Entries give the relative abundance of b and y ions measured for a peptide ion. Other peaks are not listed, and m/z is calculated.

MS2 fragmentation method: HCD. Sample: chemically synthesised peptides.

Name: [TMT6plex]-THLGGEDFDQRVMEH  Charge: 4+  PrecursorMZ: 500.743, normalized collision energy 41
mz 156.077 intensity 97 <y1>
mz 234.642 intensity 18 <b2 2+>
mz 285.119 intensity 7 <y2>
mz 291.184 intensity 5 <b3 2+>
mz 319.695 intensity 10 <b4 2+>
mz 331.218 intensity 45 <b1>
mz 348.206 intensity 8 <b5 2+>
mz 400.198 intensity 14 <y6 2+>
mz 412.727 intensity 8 <b6 2+>
mz 416.160 intensity 5 <y3>
mz 468.277 intensity 100 <b2>
mz 470.240 intensity 21 <b7 2+>
mz 495.914 intensity 4 <b11 3+>
mz 531.245 intensity 3 <y8 2+>
mz 581.361 intensity 7 <b3>
mz 588.759 intensity 2 <y9 2+>
mz 601.288 intensity 4 <b9 2+>
mz 638.382 intensity 3 <b4>
mz 671.329 intensity 2 <y5>
mz 695.404 intensity 2 <b5>
mz 710.302 intensity 2 <y12 2+>
mz 743.368 intensity 2 <b11 2+>
mz 799.388 intensity 8 <y6>
mz 824.446 intensity 1 <b6>
mz 914.415 intensity 4 <y7>
mz 939.473 intensity 2 <b7>
mz 1061.483 intensity 2 <y8>

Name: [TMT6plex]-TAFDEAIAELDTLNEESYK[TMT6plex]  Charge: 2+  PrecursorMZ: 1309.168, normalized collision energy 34
mz 331.218 intensity 27 <b1>
mz 376.276 intensity 45 <y1>
mz 402.255 intensity 32 <b2>
mz 539.339 intensity 27 <y2>
mz 549.323 intensity 23 <b3>
mz 626.371 intensity 50 <y3>
mz 664.350 intensity 100 <b4>
mz 755.414 intensity 27 <y4>
mz 793.393 intensity 55 <b5>
mz 864.430 intensity 77 <b6>
mz 884.456 intensity 14 <y5>
mz 977.514 intensity 77 <b7>
mz 998.499 intensity 36 <y6>
mz 1048.551 intensity 36 <b8>
mz 1111.583 intensity 14 <y7>
mz 1177.594 intensity 45 <b9>
mz 1212.631 intensity 50 <y8>
mz 1290.678 intensity 18 <b10>
mz 1327.658 intensity 23 <y9>
mz 1405.705 intensity 36 <b11>
mz 1440.742 intensity 27 <y10>
mz 1506.753 intensity 5 <b12>
mz 1569.785 intensity 14 <y11>
mz 1640.822 intensity 27 <y12>
mz 1953.985 intensity 9 <y15>

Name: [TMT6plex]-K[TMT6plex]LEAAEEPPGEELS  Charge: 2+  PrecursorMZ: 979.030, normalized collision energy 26
mz 219.134 intensity 2 <y2>
mz 587.428 intensity 4 <b1>
mz 615.361 intensity 25 <b7 2+>
mz 631.293 intensity 11 <y6>
mz 663.887 intensity 37 <b8 2+>
mz 700.512 intensity 3 <b2>
mz 712.414 intensity 3 <b9 2+>
mz 728.346 intensity 100 <y7>
mz 740.924 intensity 7 <b10 2+>
mz 805.445 intensity 29 <b11 2+>
mz 829.555 intensity 6 <b3>
mz 857.389 intensity 2 <y8>
mz 869.967 intensity 62 <b12 2+>
mz 900.592 intensity 5 <b4>
mz 926.509 intensity 34 <b13 2+>
mz 971.629 intensity 6 <b5>
mz 1100.672 intensity 15 <b6>
mz 1229.714 intensity 78 <b7>
mz 1326.767 intensity 5 <b8>
mz 1609.884 intensity 1 <b11>

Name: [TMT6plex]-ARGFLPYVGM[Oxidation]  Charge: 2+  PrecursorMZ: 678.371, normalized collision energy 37
mz 166.053 intensity 25 <y1>
mz 223.075 intensity 37 <y2>
mz 301.207 intensity 1 <b1>
mz 322.143 intensity 9 <y3>
mz 387.745 intensity 18 <b5 2+>
mz 436.271 intensity 71 <b6 2+>
mz 457.308 intensity 3 <b2>
mz 514.330 intensity 2 <b3>
mz 517.803 intensity 100 <b7 2+>
mz 567.337 intensity 42 <b8 2+>
mz 582.259 intensity 6 <y5>
mz 595.848 intensity 24 <b9 2+>
mz 661.398 intensity 10 <b4>
mz 774.482 intensity 38 <b5>
mz 871.535 intensity 4 <b6>
mz 1034.599 intensity 71 <b7>
mz 1133.667 intensity 17 <b8>
mz 1190.688 intensity 9 <b9>

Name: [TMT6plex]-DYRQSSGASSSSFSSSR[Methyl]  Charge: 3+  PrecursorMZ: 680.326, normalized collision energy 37
mz 189.135 intensity 38 <y1>
mz 276.167 intensity 8 <y2>
mz 299.153 intensity 1 <y5 2+>
mz 332.684 intensity 16 <b3 2+>
mz 345.197 intensity 84 <b1>
mz 363.199 intensity 7 <y3>
mz 396.714 intensity 5 <b4 2+>
mz 440.230 intensity 5 <b5 2+>
mz 450.231 intensity 20 <y4>
mz 483.746 intensity 5 <b6 2+>
mz 508.260 intensity 12 <b2>
mz 512.256 intensity 8 <b7 2+>
mz 547.775 intensity 13 <b8 2+>
mz 591.291 intensity 16 <b9 2+>
mz 597.299 intensity 19 <y5>
mz 634.807 intensity 18 <b10 2+>
mz 678.323 intensity 28 <b11 2+>
mz 684.331 intensity 68 <y6>
mz 721.839 intensity 46 <b12 2+>
mz 771.363 intensity 25 <y7>
mz 795.373 intensity 15 <b13 2+>
mz 838.889 intensity 14 <b14 2+>
mz 847.890 intensity 100 <y16 2+>
mz 858.395 intensity 26 <y8>
mz 882.405 intensity 5 <b15 2+>
mz 925.921 intensity 10 <b16 2+>
mz 945.427 intensity 30 <y9>
mz 1016.464 intensity 8 <y10>
mz 1073.486 intensity 17 <y11>
mz 1160.518 intensity 10 <y12>
mz 1247.550 intensity 12 <y13>
mz 1375.608 intensity 7 <y14>
mz 1442.671 intensity 2 <b12>

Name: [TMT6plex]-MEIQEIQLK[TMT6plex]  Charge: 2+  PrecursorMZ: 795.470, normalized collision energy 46
mz 361.211 intensity 51 <b1>
mz 376.276 intensity 26 <y1>
mz 489.360 intensity 13 <y2>
mz 490.253 intensity 100 <b2>
mz 603.337 intensity 31 <b3>
mz 617.418 intensity 6 <y3>
mz 730.502 intensity 3 <y4>
mz 731.396 intensity 30 <b4>
mz 860.439 intensity 21 <b5>
mz 973.523 intensity 3 <b6>
mz 1101.581 intensity 1 <b7>